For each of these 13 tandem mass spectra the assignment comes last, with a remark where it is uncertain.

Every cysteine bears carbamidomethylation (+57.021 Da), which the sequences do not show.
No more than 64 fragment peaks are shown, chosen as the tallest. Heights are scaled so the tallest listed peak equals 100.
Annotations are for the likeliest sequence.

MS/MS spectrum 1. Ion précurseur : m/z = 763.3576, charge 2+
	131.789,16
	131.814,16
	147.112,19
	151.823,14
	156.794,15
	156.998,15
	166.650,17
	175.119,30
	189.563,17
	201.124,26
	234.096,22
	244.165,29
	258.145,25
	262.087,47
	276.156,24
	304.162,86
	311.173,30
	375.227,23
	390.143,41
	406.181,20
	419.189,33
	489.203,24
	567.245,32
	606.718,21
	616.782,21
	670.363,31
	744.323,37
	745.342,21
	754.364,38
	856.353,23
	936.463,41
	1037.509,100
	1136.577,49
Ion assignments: 147.112: y1, 201.124: internal VT, 234.096: a2, 258.145: y2-H2O, 262.087: b2, 276.156: y2, 375.227: y3, 390.143: b3, 567.245: b10-H2O++, 616.782: b11-H2O++, 670.363: y6, 754.364: precursor-H2O++, 856.353: b7, 936.463: y8, 1037.509: y9, 1136.577: y10
Matches:
  TCQVTHEGHTVEK, probability 0.99
Chemical formula: C62H100N20O23S
Intensity explained: 56%
Observed mass: 1524.701 Da

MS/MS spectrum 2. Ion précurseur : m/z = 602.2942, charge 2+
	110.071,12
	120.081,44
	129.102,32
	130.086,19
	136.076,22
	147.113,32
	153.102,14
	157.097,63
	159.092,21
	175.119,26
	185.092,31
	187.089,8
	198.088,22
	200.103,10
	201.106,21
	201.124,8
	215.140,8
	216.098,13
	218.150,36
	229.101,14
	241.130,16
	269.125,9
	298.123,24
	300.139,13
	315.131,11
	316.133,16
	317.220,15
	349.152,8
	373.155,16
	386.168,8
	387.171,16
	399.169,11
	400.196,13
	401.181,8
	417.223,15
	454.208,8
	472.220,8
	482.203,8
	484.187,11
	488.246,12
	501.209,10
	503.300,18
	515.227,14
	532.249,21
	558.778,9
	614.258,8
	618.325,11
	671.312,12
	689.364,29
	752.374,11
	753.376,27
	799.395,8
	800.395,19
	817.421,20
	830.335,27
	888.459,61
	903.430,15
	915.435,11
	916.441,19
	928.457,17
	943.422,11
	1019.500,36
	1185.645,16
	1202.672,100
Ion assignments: 129.102: y1-H2O, 130.086: y1-NH3, 147.113: y1, 157.097: a2, 159.092: imm. W, 185.092: b2, 200.103: internal AQ, 201.106: internal PM-CO, 201.124: y2-NH3, 218.150: y2, 229.101: internal PM, 298.123: b3-H2O, 300.139: internal PMA, 315.131: internal QAD, 316.133: b3, 317.220: y3, 386.168: internal AQAD, 387.171: b4, 401.181: internal DWV, 472.220: internal ADWV, 501.209: internal QADW, 503.300: y4, 515.227: b5, 558.778: y10++, 614.258: internal PMAQAD, 618.325: y5, 689.364: y6, 800.395: y7-NH3, 817.421: y7, 888.459: y8, 1019.500: y9
Matches:
  SPMAQADWVAK, probability 0.99
Chemical formula: C53H82N14O16S
Intensity explained: 52%
Observed mass: 1202.574 Da

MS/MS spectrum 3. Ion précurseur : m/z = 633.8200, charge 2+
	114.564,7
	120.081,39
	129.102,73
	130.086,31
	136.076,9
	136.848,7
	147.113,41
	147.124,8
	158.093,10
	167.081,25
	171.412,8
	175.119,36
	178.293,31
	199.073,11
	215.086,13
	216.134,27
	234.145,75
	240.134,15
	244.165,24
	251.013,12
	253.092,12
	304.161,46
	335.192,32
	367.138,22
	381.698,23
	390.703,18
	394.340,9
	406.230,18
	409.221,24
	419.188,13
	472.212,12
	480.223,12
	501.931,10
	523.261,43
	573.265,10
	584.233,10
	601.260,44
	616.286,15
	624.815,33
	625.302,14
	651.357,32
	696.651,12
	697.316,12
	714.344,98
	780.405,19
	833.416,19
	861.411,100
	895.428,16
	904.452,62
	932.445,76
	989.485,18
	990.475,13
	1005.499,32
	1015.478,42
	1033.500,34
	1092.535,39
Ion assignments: 120.081: imm. F, 129.102: y1-H2O, 130.086: y1-NH3, 147.113: y1, 216.134: y2-H2O, 234.145: y2, 335.192: y3, 406.230: y4, 472.212: b4, 573.265: a5, 584.233: b5-NH3, 601.260: b5, 624.815: precursor-H2O++, 625.302: precursor-NH3++, 697.316: b6-NH3, 714.344: b6, 833.416: a7, 861.411: b7, 904.452: a8, 932.445: b8, 1005.499: a9, 1015.478: b9-H2O, 1033.500: b9
Matches:
  [Acetyl]-ASRDEIFATSK, probability 0.80
  other, probability 0.20
Observed mass: 1265.625 Da

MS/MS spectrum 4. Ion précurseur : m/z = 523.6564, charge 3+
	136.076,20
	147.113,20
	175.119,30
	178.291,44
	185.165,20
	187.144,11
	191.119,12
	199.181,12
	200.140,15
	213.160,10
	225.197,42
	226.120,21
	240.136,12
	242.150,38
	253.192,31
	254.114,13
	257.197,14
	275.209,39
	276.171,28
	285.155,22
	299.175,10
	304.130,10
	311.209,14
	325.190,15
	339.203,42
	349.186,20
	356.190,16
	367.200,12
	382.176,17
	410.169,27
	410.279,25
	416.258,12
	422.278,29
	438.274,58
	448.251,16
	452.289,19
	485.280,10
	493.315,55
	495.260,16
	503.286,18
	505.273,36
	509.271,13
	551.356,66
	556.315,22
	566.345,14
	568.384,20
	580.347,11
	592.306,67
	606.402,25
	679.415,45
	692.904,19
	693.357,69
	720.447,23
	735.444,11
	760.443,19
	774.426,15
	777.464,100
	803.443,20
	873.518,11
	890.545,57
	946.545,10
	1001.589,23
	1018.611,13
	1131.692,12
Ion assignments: 147.113: y1, 185.165: a2, 213.160: b2, 226.120: internal S[Dehydrated]GV, 240.136: internal IS[Dehydrated]G, 242.150: internal LQ, 257.197: y2-H2O, 275.209: y2, 276.171: internal FK, 285.155: internal LGN, 311.209: a4, 339.203: b4, 410.279: a5, 422.278: y3, 438.274: b5, 493.315: y4, 551.356: b6, 566.345: y10++, 606.402: y5, 679.415: b7, 720.447: y6, 735.444: y14++, 760.443: y7-NH3, 777.464: y7, 873.518: y8-NH3, 890.545: y8, 946.545: b10-NH3, 1001.589: y9-NH3, 1018.611: y9, 1131.692: y10
Matches:
  VIS[Dehydrated]GVLQLGNIAFKK, probability 0.85
  other, probability 0.15
Chemical formula: C74H125N19O18
Intensity explained: 54%
Observed mass: 1567.947 Da

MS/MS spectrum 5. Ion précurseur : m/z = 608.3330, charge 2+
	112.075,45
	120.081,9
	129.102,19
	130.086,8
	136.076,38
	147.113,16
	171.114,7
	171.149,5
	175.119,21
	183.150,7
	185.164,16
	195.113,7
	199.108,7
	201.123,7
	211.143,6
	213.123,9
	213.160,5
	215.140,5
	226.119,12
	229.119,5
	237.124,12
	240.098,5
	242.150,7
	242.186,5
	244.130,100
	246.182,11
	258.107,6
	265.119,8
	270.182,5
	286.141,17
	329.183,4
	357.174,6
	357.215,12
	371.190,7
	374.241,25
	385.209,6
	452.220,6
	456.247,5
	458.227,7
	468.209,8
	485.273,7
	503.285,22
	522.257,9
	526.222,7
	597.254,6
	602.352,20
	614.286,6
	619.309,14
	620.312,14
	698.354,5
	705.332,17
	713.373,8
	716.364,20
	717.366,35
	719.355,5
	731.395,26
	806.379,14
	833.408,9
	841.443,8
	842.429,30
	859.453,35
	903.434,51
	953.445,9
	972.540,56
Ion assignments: 129.102: y1-H2O, 130.086: y1-NH3, 147.113: y1, 171.114: internal AV, 201.123: internal EV-CO, 226.119: b2-H2O, 229.119: internal EV, 240.098: internal QE-H2O, 242.150: internal LQ, 242.186: internal K[Formyl]L-CO, 244.130: b2, 246.182: y2, 258.107: internal QE, 270.182: internal K[Formyl]L, 286.141: internal VEG, 357.215: b3, 374.241: y4, 485.273: b4, 503.285: y5, 602.352: y6, 731.395: y7, 841.443: y8-H2O, 842.429: b7, 859.453: y8, 972.540: y9
Matches:
  SK[Formyl]LQEVEGAVK, probability 0.70
  [Formyl]-SKLQEVEGAVK, probability 0.15
  S[Formyl]KLQEVEGAVK, probability 0.05
Observed mass: 1214.651 Da

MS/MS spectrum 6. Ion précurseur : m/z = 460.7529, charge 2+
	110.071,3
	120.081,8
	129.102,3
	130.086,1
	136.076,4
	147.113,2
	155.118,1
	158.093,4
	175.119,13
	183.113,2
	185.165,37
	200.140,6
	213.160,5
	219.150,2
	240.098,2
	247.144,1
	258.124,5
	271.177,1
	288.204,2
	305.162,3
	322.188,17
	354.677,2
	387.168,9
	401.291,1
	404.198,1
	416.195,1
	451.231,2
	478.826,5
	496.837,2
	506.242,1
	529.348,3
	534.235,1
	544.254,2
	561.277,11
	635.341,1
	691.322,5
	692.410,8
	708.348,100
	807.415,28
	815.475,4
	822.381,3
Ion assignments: 120.081: imm. F, 158.093: y1-NH3, 175.119: y1, 185.165: a2, 213.160: b2, 219.150: internal VF-CO, 240.098: internal QE[Dehydrated], 247.144: internal VF, 305.162: y2-NH3, 322.188: y2, 354.677: y5++, 387.168: internal FQE[Dehydrated], 416.195: y3-NH3, 534.235: internal FQE[Dehydrated]F, 544.254: y4-NH3, 561.277: y4, 691.322: y5-NH3, 708.348: y5, 807.415: y6
Matches:
  IVFQE[Dehydrated]FR, probability 0.80
  other, probability 0.20
Observed mass: 919.491 Da

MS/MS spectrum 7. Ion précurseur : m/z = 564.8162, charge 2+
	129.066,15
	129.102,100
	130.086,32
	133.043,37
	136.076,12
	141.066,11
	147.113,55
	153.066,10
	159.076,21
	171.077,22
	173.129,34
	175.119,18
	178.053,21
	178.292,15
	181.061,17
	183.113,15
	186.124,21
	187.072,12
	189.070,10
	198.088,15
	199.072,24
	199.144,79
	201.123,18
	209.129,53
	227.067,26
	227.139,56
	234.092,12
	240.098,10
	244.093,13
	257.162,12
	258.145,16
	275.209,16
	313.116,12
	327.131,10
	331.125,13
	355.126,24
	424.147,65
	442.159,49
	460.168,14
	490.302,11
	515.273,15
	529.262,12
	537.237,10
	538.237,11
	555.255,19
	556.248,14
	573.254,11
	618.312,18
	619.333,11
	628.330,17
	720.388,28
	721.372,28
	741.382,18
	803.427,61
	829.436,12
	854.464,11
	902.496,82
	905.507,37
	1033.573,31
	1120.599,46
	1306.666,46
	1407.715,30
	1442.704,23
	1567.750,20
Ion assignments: 129.102: y1-H2O, 130.086: y1-NH3, 147.113: y1, 199.144: a2, 209.129: b2-H2O, 227.139: b2, 257.162: y2-H2O, 258.145: y2-NH3, 618.312: y5, 741.382: b7, 803.427: y7, 854.464: b8, 902.496: y8
Matches:
  [Delta:H(2)C(2)]-VTVGKDDIQK, probability 0.80
  other, probability 0.20
Observed mass: 1127.618 Da

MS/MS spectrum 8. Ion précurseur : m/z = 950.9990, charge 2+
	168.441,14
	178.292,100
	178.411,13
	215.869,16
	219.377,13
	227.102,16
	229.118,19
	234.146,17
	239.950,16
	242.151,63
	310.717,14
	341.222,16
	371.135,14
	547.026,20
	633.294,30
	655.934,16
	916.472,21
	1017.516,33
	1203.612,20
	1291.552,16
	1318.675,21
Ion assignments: 234.146: y2, 242.151: b2, 341.222: b3, 633.294: y6, 916.472: y9, 1017.516: y10, 1203.612: y12
Matches:
  LQVELDSVTGLLS[Dehydrated]QSDSK, probability 0.15
  LQVELDSVTGLLSQS[Dehydrated]DSK, probability 0.15
  LQVELDSVTGLLSQSD[Dehydrated]SK, probability 0.10
  other, probability 0.60
Observed mass: 1899.983 Da

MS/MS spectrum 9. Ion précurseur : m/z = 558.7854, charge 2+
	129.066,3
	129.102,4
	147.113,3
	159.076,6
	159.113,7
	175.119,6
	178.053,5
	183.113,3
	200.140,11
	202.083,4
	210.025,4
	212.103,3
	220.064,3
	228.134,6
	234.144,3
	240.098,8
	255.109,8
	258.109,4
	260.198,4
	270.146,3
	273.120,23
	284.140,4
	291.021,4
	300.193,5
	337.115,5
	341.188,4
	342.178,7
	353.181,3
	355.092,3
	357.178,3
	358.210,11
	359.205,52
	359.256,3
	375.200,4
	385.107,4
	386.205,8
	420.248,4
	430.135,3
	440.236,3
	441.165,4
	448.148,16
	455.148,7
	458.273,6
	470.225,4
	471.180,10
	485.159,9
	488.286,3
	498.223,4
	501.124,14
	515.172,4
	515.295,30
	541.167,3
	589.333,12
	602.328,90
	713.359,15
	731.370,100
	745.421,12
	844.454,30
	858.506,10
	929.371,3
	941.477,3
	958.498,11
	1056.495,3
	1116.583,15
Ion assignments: 159.076: b2, 175.119: y1, 200.140: internal NL-CO, 202.083: internal SN, 228.134: internal NL, 255.109: b3-H2O, 270.146: internal GVP[Oxidation], 273.120: b3, 342.178: y3-NH3, 357.178: internal NLE, 358.210: a4, 359.205: y3, 386.205: b4, 458.273: y4, 498.223: b5-NH3, 515.295: y5, 602.328: y6, 713.359: y7-H2O, 731.370: y7, 844.454: y8, 941.477: y9-NH3, 958.498: y9
Matches:
  ASNLESGVP[Oxidation]AR, probability 0.75
  other, probability 0.25
Observed mass: 1115.556 Da

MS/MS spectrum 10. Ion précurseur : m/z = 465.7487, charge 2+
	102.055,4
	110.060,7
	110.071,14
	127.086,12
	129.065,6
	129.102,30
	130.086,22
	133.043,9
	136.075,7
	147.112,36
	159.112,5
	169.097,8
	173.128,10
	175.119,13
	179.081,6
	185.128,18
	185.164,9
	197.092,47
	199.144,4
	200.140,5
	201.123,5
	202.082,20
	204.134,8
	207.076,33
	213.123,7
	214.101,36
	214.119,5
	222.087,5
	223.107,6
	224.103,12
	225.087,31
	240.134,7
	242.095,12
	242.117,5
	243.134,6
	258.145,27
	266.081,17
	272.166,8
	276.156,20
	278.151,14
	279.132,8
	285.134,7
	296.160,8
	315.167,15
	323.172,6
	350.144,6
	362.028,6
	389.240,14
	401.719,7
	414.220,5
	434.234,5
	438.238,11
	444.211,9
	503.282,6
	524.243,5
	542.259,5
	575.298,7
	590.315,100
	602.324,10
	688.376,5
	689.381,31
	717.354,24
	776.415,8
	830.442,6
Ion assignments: 102.055: imm. E, 127.086: a1, 129.102: y1-H2O, 130.086: y1-NH3, 147.112: y1, 214.119: a2, 224.103: b2-H2O, 225.087: b2-NH3, 258.145: y2-H2O, 276.156: y2, 315.167: internal SNL, 323.172: b3-H2O, 389.240: y3, 444.211: internal SNLE, 503.282: y4, 524.243: b5-H2O, 542.259: b5, 590.315: y5, 689.381: y6, 776.415: y7
Matches:
  [Delta:H(2)C(2)]-QSVSNLEK, probability 0.90
Intensity explained: 46%
Observed mass: 929.483 Da

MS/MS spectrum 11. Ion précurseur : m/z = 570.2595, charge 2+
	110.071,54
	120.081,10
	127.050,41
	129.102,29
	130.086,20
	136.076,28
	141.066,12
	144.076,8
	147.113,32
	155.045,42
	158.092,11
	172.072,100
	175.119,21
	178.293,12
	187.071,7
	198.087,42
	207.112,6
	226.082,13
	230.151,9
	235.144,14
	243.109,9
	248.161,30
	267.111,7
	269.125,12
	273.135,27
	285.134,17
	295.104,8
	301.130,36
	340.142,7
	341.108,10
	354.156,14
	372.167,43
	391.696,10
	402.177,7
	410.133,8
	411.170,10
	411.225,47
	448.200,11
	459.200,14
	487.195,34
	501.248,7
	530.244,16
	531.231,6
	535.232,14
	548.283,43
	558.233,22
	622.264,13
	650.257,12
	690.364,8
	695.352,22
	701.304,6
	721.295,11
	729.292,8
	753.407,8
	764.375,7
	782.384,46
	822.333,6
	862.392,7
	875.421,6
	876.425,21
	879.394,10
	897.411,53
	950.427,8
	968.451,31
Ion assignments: 110.071: imm. H, 120.081: imm. F, 129.102: y1-H2O, 130.086: y1-NH3, 136.076: imm. Y, 144.076: a2, 147.113: y1, 155.045: b2-NH3, 172.072: b2, 187.071: internal AD, 226.082: b3-NH3, 230.151: y2-H2O, 243.109: b3, 248.161: y2, 273.135: internal HY-CO, 285.134: internal FH, 301.130: internal HY, 341.108: b4-NH3, 354.156: internal SFH-H2O, 372.167: internal SFH, 391.696: y6++, 402.177: internal HYT, 411.225: y3, 448.200: internal FHY, 487.195: internal DSFH, 535.232: internal SFHY, 548.283: y4, 695.352: y5, 701.304: a7, 729.292: b7, 764.375: y6-H2O, 782.384: y6, 879.394: y7-H2O, 897.411: y7, 968.451: y8
Matches:
  GNADSFHYTK, probability 0.99
Chemical formula: C50H70N14O17
Intensity explained: 70%
Observed mass: 1138.504 Da

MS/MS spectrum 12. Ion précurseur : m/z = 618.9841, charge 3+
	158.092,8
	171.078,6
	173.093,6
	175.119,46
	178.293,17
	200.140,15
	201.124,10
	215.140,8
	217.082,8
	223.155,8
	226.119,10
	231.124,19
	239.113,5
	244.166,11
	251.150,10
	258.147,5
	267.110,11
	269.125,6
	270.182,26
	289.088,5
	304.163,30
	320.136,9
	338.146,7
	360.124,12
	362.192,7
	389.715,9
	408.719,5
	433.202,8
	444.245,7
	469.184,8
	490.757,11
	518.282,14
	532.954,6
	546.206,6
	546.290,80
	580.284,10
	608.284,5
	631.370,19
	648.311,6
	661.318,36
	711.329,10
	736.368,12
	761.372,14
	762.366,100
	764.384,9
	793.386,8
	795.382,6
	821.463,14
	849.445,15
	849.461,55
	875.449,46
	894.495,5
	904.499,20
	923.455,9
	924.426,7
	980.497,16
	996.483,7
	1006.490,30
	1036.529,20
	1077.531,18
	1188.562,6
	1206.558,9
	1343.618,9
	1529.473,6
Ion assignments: 158.092: y1-NH3, 175.119: y1, 215.140: internal IT, 217.082: internal TD, 239.113: internal HE-CO, 267.110: internal HE, 270.182: b2, 304.163: y2, 320.136: internal HEA-H2O, 338.146: internal HEA, 389.715: b6++, 433.202: y3, 469.184: internal HEAM, 490.757: b8++, 546.290: y4, 631.370: b5-H2O, 661.318: y5, 736.368: y12++, 762.366: y6, 793.386: y13++, 821.463: a7, 849.461: b7, 875.449: y7, 980.497: b8, 1006.490: y8, 1077.531: y9, 1188.562: y10-H2O, 1206.558: y10, 1343.618: y11
Matches:
  LK[Formyl]NKHEAMITDLEER, probability 0.55
  [Formyl]-LKNKHEAMITDLEER, probability 0.35
Observed mass: 1853.930 Da

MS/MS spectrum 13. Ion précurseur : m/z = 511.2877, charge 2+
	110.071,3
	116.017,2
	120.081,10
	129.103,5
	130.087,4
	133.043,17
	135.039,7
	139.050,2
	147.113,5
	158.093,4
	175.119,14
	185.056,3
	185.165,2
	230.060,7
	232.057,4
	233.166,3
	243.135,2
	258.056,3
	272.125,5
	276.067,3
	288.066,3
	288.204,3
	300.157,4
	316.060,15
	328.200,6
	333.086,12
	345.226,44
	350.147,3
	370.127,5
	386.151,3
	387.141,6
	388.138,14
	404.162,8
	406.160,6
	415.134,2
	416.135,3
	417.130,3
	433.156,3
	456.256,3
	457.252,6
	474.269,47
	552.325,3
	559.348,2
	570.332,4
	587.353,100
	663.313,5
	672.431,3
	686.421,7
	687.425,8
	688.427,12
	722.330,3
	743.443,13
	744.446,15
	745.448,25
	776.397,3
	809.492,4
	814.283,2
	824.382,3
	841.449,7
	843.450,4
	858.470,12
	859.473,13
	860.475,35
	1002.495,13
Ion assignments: 110.071: imm. H, 129.103: y1-H2O, 130.087: y1-NH3, 147.113: y1, 350.147: b3, 559.348: y5, 663.313: b6, 672.431: y6, 776.397: b7, 809.492: y7
Matches:
  PDHLAELVK, probability 0.85
  other, probability 0.15
Chemical formula: C46H76N12O14
Intensity explained: 6%
Observed mass: 1020.561 Da

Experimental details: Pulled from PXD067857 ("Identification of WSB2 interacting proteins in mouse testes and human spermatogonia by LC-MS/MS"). The study covers Homo sapiens and Mus musculus. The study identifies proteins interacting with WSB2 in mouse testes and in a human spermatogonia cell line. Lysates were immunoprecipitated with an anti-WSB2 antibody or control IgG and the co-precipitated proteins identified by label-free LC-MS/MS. The proteins were cleaved with trypsin. Acquisition was done on Orbitrap Fusion Lumos. Multiply charged fragments may be listed at their singly charged m/z, since the data were charge-deconvoluted.